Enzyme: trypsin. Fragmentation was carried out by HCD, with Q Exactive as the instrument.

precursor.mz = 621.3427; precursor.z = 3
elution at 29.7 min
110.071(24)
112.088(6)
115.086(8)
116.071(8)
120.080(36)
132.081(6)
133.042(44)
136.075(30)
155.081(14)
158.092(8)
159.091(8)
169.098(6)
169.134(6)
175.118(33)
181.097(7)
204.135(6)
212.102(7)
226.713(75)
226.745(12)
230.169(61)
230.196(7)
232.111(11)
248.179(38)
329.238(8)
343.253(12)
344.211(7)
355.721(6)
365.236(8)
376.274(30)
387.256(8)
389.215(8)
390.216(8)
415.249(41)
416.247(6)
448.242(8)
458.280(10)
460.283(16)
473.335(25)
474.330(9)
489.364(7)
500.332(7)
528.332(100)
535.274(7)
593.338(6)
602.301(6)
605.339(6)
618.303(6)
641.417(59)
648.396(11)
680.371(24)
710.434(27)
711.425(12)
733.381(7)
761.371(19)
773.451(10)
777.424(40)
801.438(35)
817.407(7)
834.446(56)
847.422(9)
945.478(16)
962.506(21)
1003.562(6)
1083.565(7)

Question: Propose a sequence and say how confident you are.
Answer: (+229.16)-NALIC(+57.02)VQGPGYITAR
P(correct): 0.99
Runners-up: n/a

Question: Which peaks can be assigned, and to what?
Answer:
- 175.118: y1
- 460.283: y4
- 680.371: y6
- 777.424: y7
- 389.215: y7^2
- 834.446: y8
- 962.506: y9
- 344.211: b1
- 415.249: b2
- 528.332: b3
- 641.417: b4
- 158.092: y1-NH3
- 605.339: y5-H2O
- 945.478: y9-NH3
- 602.301: y11-H2O^2
- 387.256: a2
- 500.332: a3
- 155.081: internal-GP
- 212.102: internal-GPG
- 112.088: immonium R-NH3
- 133.042: immonium C(cam)
- 136.075: immonium Y
- 230.169: cleaved tag
- 416.247: b2 iso1

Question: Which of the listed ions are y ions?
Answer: y1, y4, y6, y7, y8 and y9.

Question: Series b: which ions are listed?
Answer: b1, b2, b3 and b4.

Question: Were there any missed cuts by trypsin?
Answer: Count: 0.